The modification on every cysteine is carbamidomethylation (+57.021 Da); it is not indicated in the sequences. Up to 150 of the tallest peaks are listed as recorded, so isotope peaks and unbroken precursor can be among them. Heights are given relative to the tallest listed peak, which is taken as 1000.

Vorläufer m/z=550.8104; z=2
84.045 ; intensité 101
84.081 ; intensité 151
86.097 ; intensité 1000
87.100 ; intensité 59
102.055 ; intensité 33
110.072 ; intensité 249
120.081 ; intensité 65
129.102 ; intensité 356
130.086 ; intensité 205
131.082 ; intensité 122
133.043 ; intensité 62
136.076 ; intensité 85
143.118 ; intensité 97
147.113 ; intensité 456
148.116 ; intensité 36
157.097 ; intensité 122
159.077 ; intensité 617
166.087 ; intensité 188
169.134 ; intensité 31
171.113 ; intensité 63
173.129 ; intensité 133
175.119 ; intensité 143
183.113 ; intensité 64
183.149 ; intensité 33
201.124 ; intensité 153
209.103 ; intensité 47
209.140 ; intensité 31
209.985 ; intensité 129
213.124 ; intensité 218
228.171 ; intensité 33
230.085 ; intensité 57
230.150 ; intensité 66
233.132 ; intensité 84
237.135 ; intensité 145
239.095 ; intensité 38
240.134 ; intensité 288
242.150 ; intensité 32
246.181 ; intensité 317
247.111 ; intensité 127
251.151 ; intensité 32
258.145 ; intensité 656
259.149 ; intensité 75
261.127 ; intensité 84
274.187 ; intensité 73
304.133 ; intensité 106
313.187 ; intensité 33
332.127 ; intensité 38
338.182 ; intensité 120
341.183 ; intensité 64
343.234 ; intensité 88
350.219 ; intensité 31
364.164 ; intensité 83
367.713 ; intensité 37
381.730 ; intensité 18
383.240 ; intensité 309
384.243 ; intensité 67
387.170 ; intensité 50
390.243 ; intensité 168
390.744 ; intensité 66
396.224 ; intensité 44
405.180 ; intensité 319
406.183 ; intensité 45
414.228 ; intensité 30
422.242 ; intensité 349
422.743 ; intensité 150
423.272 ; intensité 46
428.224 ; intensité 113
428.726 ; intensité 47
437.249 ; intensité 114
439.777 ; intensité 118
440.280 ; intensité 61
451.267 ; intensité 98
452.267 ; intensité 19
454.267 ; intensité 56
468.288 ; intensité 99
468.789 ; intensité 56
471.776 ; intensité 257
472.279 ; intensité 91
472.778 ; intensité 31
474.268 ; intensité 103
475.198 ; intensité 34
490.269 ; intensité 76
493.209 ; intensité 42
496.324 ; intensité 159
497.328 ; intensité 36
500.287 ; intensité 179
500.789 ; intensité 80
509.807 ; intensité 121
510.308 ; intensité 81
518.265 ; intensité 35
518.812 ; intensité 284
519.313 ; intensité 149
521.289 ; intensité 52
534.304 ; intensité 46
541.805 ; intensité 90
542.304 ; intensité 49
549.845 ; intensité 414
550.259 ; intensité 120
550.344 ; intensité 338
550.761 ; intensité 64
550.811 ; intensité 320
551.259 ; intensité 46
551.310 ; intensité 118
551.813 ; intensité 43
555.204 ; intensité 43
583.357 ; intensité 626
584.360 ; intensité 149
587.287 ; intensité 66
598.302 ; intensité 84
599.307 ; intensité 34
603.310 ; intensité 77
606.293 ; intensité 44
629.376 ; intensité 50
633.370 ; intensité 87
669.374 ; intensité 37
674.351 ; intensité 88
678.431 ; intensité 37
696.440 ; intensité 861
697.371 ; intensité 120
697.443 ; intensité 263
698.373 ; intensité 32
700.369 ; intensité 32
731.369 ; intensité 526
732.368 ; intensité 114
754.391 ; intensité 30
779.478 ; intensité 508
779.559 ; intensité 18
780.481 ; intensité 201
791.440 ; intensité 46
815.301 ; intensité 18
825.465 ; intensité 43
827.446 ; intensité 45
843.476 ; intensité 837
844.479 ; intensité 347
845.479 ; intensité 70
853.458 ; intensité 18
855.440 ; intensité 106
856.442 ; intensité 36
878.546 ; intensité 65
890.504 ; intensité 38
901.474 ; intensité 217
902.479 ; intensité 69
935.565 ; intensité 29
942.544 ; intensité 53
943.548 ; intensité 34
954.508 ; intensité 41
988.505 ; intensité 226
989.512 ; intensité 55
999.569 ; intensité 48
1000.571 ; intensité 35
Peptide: TGVM[Oxidation]LSLHVK, almost certain, 99%
PTMs: oxidation on M4; Molecular formula: C48H85N13O14S; Error: +0.3 ppm; Intensity explained: 72%; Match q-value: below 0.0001; Protein: Isocitrate dehydrogenase [NADP] (icd2, Q0JZW1); Location: 248-257; Species: Cupriavidus necator; Precursor neutral mass: 1099.606 Da
Peak assignments: 86.10 imm(L/I), 696.44 y6, 843.48 y7, 258.15 b3, 583.36 y5, 159.08 b2, 779.48 y7-CH4SO, 147.11 y1, 129.10 y1-H2O, 422.24 y7++, 844.48 y7 iso1, 550.81 precursor++, 405.18 b4, 246.18 y2, 383.24 y3, 240.13 b3-H2O, 518.81 precursor-CH4SO++, 697.44 y6 iso1, 471.78 y8++, 110.07 imm(H), 130.09 y1-NH3, 780.48 y7-CH4SO iso1, 500.29 y9++, 390.24 y7-CH4SO++, 496.32 y4, 84.08 imm(K-NH3), 422.74 y7++ iso1, 519.31 precursor-CH4SO++ iso1, 584.36 y5 iso1, 237.14 internal HV, 247.11 internal VM[Oxidation], 131.08 a2, 157.10 internal GV, 338.18 internal SLH, 439.78 y8-CH4SO++, 551.31 precursor++ iso1, 437.25 internal SLHV, 428.22 b8++, 304.13 internal GVM[Oxidation], 855.44 b8, 468.29 y9-CH4SO++, 451.27 internal LSLH, 472.28 y8++ iso1, 541.81 precursor-H2O++, 233.13 internal M[Oxidation]L-CO, 261.13 internal M[Oxidation]L, 500.79 y9++ iso1, 490.27 a5, 259.15 b3 iso1, 845.48 y7 iso2, 384.24 y3 iso1, 230.15 a3, 587.29 b6-H2O, 390.74 y7-CH4SO++ iso1, 878.55 y8-CH4SO, 341.18 b4-CH4SO, 440.28 y8-CH4SO++ iso1, 87.10 imm(L/I) iso1, 454.27 b5-CH4SO, 468.79 y9-CH4SO++ iso1, 942.54 y8, 387.17 b4-H2O, 542.30 precursor-H2O++ iso1, 999.57 y9, 428.73 b8++ iso1, 791.44 b8-CH4SO, 406.18 b4 iso1, 827.45 a8, 825.47 y7-H2O, 551.81 precursor++ iso2, 954.51 b9, 890.50 b9-CH4SO, 678.43 y6-H2O, 148.12 y1 iso1, 497.33 y4 iso1, 856.44 b8 iso1, 518.27 b5, 1000.57 y9 iso1, 943.55 y8 iso1, 228.17 y2-H2O, 251.15 internal LH, 700.37 b7-H2O, 350.22 internal LHV, 209.14 internal HV-CO, 472.78 y8++ iso2, 935.57 y9-CH4SO, 452.27 internal LSLH iso1
Apparently also in the isolation window: ISGLGAEAEVR, 2+, precursor 551.30. Ions: 175.12 y1, 201.12 b2, 274.19 y2, 474.27 y4, 603.31 y5, 674.35 y6, 731.37 y7, 901.47 y9, 988.51 y10

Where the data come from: The sample material stems from Cupriavidus necator H16. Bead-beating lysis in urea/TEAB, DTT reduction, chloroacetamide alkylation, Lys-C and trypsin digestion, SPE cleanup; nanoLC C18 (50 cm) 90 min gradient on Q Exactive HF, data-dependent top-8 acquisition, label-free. Digestion: trypsin. Spectra from Q Exactive HF, fragmentation method HCD.